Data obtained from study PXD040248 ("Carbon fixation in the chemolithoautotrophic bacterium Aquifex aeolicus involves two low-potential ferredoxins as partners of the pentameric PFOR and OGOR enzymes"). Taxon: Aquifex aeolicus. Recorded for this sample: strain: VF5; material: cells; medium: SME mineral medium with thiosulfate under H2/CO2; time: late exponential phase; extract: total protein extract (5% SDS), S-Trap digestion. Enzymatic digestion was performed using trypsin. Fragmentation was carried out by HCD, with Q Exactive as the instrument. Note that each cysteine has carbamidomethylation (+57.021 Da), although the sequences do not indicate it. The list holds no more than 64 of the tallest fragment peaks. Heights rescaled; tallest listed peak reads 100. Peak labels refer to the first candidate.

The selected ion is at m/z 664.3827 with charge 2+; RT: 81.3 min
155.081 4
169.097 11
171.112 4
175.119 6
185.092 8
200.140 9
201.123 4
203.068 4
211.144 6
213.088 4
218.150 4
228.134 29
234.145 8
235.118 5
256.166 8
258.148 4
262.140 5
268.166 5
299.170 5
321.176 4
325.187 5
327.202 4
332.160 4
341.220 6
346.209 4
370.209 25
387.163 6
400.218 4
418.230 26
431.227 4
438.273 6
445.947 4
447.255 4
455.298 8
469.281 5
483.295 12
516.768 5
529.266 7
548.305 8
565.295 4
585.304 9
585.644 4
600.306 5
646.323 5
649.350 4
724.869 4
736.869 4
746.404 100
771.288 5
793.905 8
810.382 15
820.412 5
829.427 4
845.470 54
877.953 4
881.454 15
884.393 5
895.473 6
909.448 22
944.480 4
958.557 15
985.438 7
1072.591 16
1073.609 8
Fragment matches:
218.150,y2
346.209,y4
447.255,y5
548.305,y6
649.350,y7
746.404,y8
845.470,y9
958.557,y10
1072.591,y11
256.166,b3
370.209,b4
483.295,b5
200.140,y2-H2O
201.123,y2-NH3
455.298,a5
228.134,int. IN
299.170,int. AIN
327.202,int. NIV
341.220,int. INI
529.266,int. PTTTGA
Suggested sequence: AAINIVPTTTGAAK
Probability: 99%
Elemental formula: C58H102N16O19
Calculated mass: 1326.7507 Da
Error: +0.1 ppm
Share of listed intensity explained: 53%
Cleavages seen: 9 of 13
Species: Aquifex aeolicus
Neutral mass: 1326.751 Da